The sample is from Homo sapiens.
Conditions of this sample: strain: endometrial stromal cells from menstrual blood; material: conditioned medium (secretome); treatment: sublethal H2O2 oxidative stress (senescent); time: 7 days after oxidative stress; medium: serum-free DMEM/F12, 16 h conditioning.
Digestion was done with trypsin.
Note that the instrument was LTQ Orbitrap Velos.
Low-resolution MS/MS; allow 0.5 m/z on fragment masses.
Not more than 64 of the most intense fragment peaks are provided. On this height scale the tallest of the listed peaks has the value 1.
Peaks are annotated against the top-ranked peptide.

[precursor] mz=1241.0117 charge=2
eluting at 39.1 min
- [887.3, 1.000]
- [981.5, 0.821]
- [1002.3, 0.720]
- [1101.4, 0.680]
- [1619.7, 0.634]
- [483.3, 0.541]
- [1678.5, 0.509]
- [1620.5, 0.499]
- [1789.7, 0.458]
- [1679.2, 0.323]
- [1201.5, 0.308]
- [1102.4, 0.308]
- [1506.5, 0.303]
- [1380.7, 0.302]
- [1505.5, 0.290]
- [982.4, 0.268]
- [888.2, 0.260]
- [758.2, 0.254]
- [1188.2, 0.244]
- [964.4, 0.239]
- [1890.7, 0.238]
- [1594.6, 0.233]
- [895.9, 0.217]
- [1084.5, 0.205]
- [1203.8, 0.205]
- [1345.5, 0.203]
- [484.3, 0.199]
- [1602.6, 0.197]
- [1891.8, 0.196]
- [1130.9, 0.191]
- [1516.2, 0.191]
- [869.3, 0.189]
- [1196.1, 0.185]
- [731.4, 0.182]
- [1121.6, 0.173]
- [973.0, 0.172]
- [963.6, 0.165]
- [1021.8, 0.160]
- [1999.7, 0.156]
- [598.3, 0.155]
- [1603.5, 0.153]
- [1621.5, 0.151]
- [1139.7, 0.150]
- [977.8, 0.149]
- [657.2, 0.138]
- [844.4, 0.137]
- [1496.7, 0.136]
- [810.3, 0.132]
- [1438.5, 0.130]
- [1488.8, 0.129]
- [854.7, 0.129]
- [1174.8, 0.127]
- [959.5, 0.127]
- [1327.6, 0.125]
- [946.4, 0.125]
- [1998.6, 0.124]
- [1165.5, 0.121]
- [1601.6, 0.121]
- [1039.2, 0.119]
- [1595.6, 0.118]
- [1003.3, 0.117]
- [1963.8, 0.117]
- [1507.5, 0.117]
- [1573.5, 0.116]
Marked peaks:
ion	m/z
y4	483.3
y4+i	484.3
y5	598.3
b8-H2O	731.4
y6	758.2
y13^2	810.3
b9-H2O	844.4
y7-H2O	869.3
y7	887.3
y7+i	888.2
y16^2	946.4
b10-NH3	959.5
y17^2	981.5
y8	1002.3
y8+i	1003.3
y9	1101.4
y9+i	1102.4
y11	1345.5
b13	1380.7
y12	1505.5
y12+i	1506.5
b15	1594.6
b15+i	1595.6
y13-H2O	1601.6
y13-NH3	1602.6
y13-NH3+i	1603.5
y13	1619.7
y13+i	1620.5
y15	1789.7
y16	1890.7
y16+i	1891.8
b18	1998.6
b18+i	1999.7
Best candidate: GFSLDATGLNC[+57.0215]EDVDEC[+57.0215]DGNHR
Reliability: firm
Elemental formula: C98H149N31O41S2
Theoretical neutral mass: 2479.9969 Da
Matched intensity: 64%
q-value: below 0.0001
Taxon: Homo sapiens
Neutral mass: 2480.009 Da
Order not shown by the fragments: G1-D5, G8-L9, E12-D13, G19-R22